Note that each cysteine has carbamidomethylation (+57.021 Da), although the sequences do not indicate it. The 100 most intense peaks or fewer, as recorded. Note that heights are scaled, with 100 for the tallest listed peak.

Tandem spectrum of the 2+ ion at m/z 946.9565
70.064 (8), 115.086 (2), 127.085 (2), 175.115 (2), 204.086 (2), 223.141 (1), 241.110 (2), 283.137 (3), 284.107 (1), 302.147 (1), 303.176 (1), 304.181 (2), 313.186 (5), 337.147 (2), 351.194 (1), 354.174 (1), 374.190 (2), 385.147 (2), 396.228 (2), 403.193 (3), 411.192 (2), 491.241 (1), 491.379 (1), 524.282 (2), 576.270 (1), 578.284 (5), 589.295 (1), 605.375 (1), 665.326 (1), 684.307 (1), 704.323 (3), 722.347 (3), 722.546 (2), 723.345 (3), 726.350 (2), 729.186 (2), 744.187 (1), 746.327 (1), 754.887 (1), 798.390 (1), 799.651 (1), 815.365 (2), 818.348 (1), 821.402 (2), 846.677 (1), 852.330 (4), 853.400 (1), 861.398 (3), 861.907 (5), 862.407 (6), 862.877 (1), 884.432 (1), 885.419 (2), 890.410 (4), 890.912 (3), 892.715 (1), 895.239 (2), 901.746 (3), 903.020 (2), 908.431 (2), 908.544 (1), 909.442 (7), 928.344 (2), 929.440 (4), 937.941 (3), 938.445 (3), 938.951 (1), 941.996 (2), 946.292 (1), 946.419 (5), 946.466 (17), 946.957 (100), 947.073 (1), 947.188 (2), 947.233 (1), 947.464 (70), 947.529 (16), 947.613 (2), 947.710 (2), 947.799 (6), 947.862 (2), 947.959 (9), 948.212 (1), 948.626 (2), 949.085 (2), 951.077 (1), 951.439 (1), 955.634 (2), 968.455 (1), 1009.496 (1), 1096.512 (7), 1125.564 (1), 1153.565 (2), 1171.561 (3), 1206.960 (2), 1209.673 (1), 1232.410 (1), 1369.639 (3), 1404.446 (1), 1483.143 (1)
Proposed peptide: IGPQQCISTSVGSSTSQR - 99%
Chemical formula: C75H129N25O30S
Theoretical neutral mass: 1891.9058 Da
Error: -3.9 ppm
Explained intensity: 43%
Cleavages seen: 14 of 17
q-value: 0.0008
Source protein: RAB2B, member RAS onco family (RAB2B, F7AWD2)
Position in protein: 187-204
Protein's organism: Equus caballus
Stretches of unproven order: P3-Q4, S14-S16
Fragment ions: 946.957 -> prec^2 | 70.064 -> imm(P) | 1096.512 -> y11 | 862.407 -> y16^2 13C | 578.284 -> y5 | 861.907 -> y16^2 | 890.410 -> y17^2 | 1369.639 -> y13 | 283.137 -> int(GPQ) | 722.347 -> y7 | 704.323 -> y7-H2O | 890.912 -> y17^2 13C | 1171.561 -> b11 | 938.445 -> prec-H2O^2 13C | 937.941 -> prec-H2O^2 | 396.228 -> b4 | 175.115 -> y1 | 524.282 -> b5 | 821.402 -> y8 | 908.431 -> y9 | 1153.565 -> b11-H2O | 938.951 -> prec-H2O^2 13C2 | 1009.496 -> y10 | 354.174 -> int(PQQ) | 684.307 -> b6 | 665.326 -> y6 | 968.455 -> b9-NH3 | 303.176 -> y2 | 884.432 -> b8 | 853.400 -> y16-NH3^2

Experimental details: Source species: Equus caballus. Sample conditions: material: spermatozoa; method: reversed-phase UHPLC, positive ESI, Q-TOF, auto MS/MS, label-free. Proteins were proteolysed with trypsin. The fragmentation method was CID.